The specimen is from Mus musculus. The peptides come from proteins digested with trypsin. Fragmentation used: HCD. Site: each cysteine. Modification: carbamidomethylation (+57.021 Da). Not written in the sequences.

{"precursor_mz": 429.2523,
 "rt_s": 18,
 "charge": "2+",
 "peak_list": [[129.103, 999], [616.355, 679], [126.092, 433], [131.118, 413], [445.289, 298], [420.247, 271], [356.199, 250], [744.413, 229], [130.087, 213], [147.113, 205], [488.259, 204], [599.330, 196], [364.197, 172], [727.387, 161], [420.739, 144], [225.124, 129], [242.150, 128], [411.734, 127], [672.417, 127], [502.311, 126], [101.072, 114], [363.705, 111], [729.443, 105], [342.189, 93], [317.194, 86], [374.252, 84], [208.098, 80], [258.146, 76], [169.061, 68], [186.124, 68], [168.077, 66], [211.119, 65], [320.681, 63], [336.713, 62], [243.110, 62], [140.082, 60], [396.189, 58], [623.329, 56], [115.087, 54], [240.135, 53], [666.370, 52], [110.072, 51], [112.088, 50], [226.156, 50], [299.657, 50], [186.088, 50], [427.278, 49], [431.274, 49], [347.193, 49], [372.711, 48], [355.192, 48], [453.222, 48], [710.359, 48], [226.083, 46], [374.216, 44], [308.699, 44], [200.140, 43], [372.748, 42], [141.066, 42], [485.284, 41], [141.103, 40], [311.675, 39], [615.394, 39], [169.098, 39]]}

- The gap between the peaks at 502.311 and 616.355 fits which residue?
  The match is asparagine (N): gap 114.044, residue mass 114.043.

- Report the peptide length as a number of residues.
  Number of residues: 7.

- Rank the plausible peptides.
  LQNARQK
Reliability: 99%

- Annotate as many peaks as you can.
  101.072 imm(Q); 112.088 imm(R-NH3); 129.103 y1-H2O; 130.087 y1-NH3; 147.113 y1; 225.124 b2-NH3; 242.150 b2; 258.146 y2-NH3; 342.189 internal NAR; 347.193 b6-H2O(2+); 364.197 y6-NH3(2+); 372.711 y6(2+); 420.247 parent-H2O(2+); 420.739 parent-NH3(2+); 431.274 y3; 485.284 y4-NH3; 502.311 y4; 599.330 y5-NH3; 616.355 y5; 727.387 y6-NH3; 744.413 y6

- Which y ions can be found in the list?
  y1, y3, y4, y5 and y6.

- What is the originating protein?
  Perilipin-3 (Plin3, Q9DBG5), residues 262 to 268.

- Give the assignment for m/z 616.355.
  Identity of m/z 616.355: y5 - the last 5 residues (NARQK), charge 1+.

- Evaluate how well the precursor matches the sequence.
  We calculate m/z 429.2512, so the error is +2.5 ppm.